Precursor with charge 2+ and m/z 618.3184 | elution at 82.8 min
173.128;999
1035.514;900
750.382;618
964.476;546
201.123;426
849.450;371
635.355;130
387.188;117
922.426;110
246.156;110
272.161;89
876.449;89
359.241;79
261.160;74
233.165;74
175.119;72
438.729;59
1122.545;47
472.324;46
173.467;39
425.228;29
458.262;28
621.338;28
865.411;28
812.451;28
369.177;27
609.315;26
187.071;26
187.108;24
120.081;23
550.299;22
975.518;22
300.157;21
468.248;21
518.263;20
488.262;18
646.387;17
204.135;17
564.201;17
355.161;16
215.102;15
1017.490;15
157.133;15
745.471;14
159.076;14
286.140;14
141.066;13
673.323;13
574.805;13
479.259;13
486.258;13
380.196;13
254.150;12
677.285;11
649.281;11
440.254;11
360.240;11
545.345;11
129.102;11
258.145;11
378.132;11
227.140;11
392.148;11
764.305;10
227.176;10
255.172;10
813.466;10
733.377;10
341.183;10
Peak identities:
159.076 → int. AD-CO
173.128 → a2
175.119 → y1
187.071 → int. AD
187.108 → int. DV-CO
201.123 → b2
215.102 → int. DV
227.176 → int. IL
246.156 → y2
254.150 → b3-H2O
272.161 → b3
286.140 → int. ADV
300.157 → int. LAD
359.241 → y3
369.177 → b4-H2O
378.132 → int. VDM[+31.9898]
387.188 → b4
392.148 → int. DM[+31.9898]I
425.228 → y7²⁺
458.262 → a5
468.248 → b5-H2O
472.324 → y4
486.258 → b5
518.263 → y9²⁺
574.805 → y10²⁺
609.315 → parent-H2O²⁺
635.355 → y5
750.382 → y6
849.450 → y7
964.476 → y8
1035.514 → y9
Match: SLADVDM[+31.9898]ILAR
Reliability: 0.90
Other candidates: none in contention
Molecular formula: C51H90N14O19S; Precursor neutral mass: 1234.622 Da; Order not fixed by the main ion series: none

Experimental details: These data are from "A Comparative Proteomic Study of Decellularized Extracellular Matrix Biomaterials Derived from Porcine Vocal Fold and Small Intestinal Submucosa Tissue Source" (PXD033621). Sample organism: Sus scrofa. Enzyme used for proteolysis: trypsin. Mass spectrometer used: Orbitrap Fusion.